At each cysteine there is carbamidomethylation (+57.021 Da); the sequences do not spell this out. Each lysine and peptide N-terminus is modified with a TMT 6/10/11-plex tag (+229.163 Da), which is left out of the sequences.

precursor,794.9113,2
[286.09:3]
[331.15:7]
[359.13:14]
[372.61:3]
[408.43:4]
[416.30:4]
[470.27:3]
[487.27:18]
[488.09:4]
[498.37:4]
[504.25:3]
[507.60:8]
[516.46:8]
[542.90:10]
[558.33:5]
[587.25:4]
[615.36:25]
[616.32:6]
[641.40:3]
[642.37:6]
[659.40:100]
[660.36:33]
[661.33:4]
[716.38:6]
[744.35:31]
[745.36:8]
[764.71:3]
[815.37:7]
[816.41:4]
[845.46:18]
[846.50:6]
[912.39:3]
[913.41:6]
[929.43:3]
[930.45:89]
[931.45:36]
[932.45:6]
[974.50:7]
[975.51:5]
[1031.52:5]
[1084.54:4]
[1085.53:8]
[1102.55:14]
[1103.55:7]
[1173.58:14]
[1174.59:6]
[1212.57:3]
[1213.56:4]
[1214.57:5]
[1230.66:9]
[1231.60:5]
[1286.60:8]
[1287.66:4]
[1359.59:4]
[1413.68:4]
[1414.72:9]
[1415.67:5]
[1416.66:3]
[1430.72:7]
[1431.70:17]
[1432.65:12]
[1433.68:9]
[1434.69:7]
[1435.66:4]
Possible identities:
1. EQQEADTAALQR (very high, 99%)
Mods: only the fixed ones | Chemical formula: C62[13C]4H110N19[15N]O25 | Calculated mass: 1587.8056 Da | Precursor mass error: +1.6 ppm | Backbone bonds with an ion: 9 of 11
Fragment ions: y3 at 416.30 | y5 at 558.33 | y6 at 659.40 | y8 at 845.46 | y9 at 974.50 | y11 at 1230.66 | b1 at 359.13 | b3 at 615.36 | b4 at 744.35 | b5 at 815.37 | b6 at 930.45 | b7 at 1031.52 | b9 at 1173.58 | b10 at 1286.60 | b11 at 1414.72 | y2-NH3 at 286.09 | y6-H2O at 641.40 | y6-NH3 at 642.37 | y10-H2O^2+ at 542.90 | y11-H2O at 1212.57 | y11-NH3 at 1213.56 | b6-H2O at 912.39 | b6-NH3 at 913.41 | a1 at 331.15 | a3 at 587.25 | a4 at 716.38 | y4 or b2 at 487.27 | y10 or b8 at 1102.55 | b3 M+1 at 616.32 | y6 M+1 at 660.36 | b4 M+1 at 745.36 | b5 M+1 at 816.41 | y8 M+1 at 846.50 | b6 M+1 at 931.45 | y9 M+1 at 975.51 | b9 M+1 at 1174.59 | y11 M+1 at 1231.60 | b10 M+1 at 1287.66 | b11 M+1 at 1415.67

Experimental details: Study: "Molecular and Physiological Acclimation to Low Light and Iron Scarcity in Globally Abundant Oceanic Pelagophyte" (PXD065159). The sample comes from Pelagomonas calceolata. The study examines how the marine pelagophyte Pelagomonas calceolata acclimates to combined iron and light limitation. Cultures grown at high or low light and iron replete, deplete, or iron-resupplied were sampled at day and night for TMT-labelled proteomics, pooled into five TMT 10-plex sets with internal reference channels and fractionated by high-pH chromatography. Experimental condition: strain: CCMP1756; material: cells; medium: Aquil synthetic seawater; mixed conditions: iron replete, deplete and resupply at high and low light, day and night, plus pooled reference; fraction: 4. The digest was prepared with trypsin. Note that the data were acquired on LTQ Orbitrap Velos with CID fragmentation. Fragment masses are of low resolution, good to about 0.5 m/z.